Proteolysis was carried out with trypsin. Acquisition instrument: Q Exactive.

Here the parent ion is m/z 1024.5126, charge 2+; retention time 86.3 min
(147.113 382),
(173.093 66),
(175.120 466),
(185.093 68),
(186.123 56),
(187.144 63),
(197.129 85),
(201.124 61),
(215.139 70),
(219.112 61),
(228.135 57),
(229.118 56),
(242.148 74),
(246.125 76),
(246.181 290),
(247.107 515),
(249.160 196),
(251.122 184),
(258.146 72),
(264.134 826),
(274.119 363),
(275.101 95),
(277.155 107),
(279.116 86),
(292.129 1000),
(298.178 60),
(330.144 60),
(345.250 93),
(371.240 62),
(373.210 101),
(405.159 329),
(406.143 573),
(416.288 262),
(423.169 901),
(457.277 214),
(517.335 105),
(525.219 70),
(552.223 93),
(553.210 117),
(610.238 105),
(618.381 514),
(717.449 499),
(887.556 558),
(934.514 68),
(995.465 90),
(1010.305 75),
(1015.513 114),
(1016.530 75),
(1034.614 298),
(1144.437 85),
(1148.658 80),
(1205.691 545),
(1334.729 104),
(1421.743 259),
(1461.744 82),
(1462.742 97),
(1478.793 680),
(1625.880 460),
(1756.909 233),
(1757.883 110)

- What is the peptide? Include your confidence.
  QYMFGSEGNFGIVTTAVVK [high]

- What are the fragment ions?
  y1 at 147.113, internal TA at 173.093, internal VT at 201.124, y2 at 246.181, internal MF-28 at 251.122, a2 at 264.134, b2-18 at 274.119, b2-17 at 275.101, internal MF at 279.116, b2 at 292.129, y3 at 345.250, internal VTTA at 373.210, b3-18 at 405.159, b3-17 at 406.143, y4 at 416.288, b3 at 423.169, y5 at 517.335, b4-18 at 552.223, b4-17 at 553.210, b5-17 at 610.238, y6 at 618.381, y7 at 717.449, y9 at 887.556, precursor-18^2 at 1015.513, y10 at 1034.614, b10-17 at 1144.437, y11 at 1148.658, y12 at 1205.691, y13 at 1334.729, y15-17 at 1461.744, y15-17 13C at 1462.742, y15 at 1478.793, y17 at 1756.909

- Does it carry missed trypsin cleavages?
  It has none.